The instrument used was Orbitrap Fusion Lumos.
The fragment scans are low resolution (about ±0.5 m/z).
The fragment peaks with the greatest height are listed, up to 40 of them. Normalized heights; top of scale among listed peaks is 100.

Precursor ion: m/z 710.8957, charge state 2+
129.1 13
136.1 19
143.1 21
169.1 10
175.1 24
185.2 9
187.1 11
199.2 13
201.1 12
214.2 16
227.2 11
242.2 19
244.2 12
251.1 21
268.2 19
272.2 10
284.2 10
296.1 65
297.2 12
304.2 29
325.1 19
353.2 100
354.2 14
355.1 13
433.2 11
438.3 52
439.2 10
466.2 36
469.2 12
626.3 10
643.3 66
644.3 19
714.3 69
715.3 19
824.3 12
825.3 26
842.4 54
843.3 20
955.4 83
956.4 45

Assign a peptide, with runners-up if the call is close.
[Ammonia-loss]-QLAGILQAPLEER [very strong, 99%]

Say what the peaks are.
{"y(1)+": 175.1, "y(2)+": 304.2, "y(3)+": 433.2, "y(5)+": 643.3, "y(6)+": 714.3, "y(7)+": 842.4, "y(8)+": 955.4, "b(3)+": 296.1, "b(4)+": 353.2, "b(5)+": 466.2, "y(5)-NH3+": 626.3, "y(7)-NH3+": 825.3, "a(3)+": 268.2, "a(4)+": 325.1, "a(5)+": 438.3, "b(4)+ 13C": 354.2, "y(5)+ 13C": 644.3, "y(6)+ 13C": 715.3, "y(7)+ 13C": 843.3, "y(8)+ 13C": 956.4}

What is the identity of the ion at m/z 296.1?
That's b(3)+ at m/z 296.1, in other words the first 3 residues (QLA), charge 1+.